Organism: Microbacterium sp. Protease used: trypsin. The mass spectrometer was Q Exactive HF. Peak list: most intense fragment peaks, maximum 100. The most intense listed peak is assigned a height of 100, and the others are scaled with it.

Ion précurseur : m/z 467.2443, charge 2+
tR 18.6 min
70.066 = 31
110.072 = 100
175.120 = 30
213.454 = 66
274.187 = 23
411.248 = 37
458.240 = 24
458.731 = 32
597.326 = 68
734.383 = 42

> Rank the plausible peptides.
QAHWHVR - 0.99

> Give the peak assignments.
110.072 is imm(H); 597.326 is y4; 734.383 is y5; 411.248 is y3; 458.731 is precursor-17(2+); 175.120 is y1; 458.240 is precursor-18(2+); 274.187 is y2